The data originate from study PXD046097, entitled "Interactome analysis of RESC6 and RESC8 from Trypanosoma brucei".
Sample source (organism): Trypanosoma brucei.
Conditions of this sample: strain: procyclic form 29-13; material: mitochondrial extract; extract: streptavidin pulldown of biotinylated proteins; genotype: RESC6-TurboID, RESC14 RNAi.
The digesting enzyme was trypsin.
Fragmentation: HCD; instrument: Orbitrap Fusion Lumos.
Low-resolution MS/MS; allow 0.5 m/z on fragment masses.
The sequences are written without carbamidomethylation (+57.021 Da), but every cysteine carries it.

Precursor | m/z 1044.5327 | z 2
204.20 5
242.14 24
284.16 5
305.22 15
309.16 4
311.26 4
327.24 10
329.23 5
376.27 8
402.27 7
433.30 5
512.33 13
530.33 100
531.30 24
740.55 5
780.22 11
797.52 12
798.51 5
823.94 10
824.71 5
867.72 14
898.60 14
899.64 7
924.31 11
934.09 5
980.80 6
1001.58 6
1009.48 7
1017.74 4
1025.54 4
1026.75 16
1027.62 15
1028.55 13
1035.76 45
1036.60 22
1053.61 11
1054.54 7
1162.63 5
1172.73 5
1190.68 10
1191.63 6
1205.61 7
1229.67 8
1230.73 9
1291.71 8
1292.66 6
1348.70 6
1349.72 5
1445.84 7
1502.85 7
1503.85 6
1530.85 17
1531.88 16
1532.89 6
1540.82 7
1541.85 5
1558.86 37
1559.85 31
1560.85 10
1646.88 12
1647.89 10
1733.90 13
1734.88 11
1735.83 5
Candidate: AGLLSGSGSEGHHTGPIPGATGK, probability 99%
Chemical formula: C88H142N28O31
Error: +5.4 ppm
Cleavages seen: 16 of 22
Precursor neutral mass: 2087.051 Da
Ions assigned:
204.20 5 y2
242.14 24 b3
284.16 5 ?
305.22 15 y3
309.16 4 ?
311.26 4 ?
327.24 10 a4
329.23 5 ?
376.27 8 y4
402.27 7 ?
433.30 5 y5
512.33 13 y6-H2O
530.33 100 y6
531.30 24 y6 isotope
740.55 5 y8
780.22 11 b17 2+
797.52 12 y9
798.51 5 y9 isotope
823.94 10 y18 2+
824.71 5 ?
867.72 14 y19 2+
898.60 14 y10
899.64 7 y10 isotope
924.31 11 y20 2+
934.09 5 ?
980.80 6 y21 2+
1001.58 6 ?
1009.48 7 ?
1017.74 4 y11-H2O
1025.54 4 a12
1026.75 16 ?
1027.62 15 ?
1028.55 13 ?
1035.76 45 ?
1036.60 22 ?
1053.61 11 b12
1054.54 7 b12 isotope
1162.63 5 a13
1172.73 5 y12
1190.68 10 b13
1191.63 6 b13 isotope
1205.61 7 ?
1229.67 8 y13
1230.73 9 ?
1291.71 8 b14
1292.66 6 b14 isotope
1348.70 6 b15
1349.72 5 b15 isotope
1445.84 7 ?
1502.85 7 y16
1503.85 6 y16 isotope
1530.85 17 a17
1531.88 16 ?
1532.89 6 ?
1540.82 7 b17-H2O
1541.85 5 ?
1558.86 37 b17
1559.85 31 b17 isotope
1560.85 10 ?
1646.88 12 y18
1647.89 10 y18 isotope
1733.90 13 y19
1734.88 11 y19 isotope
1735.83 5 ?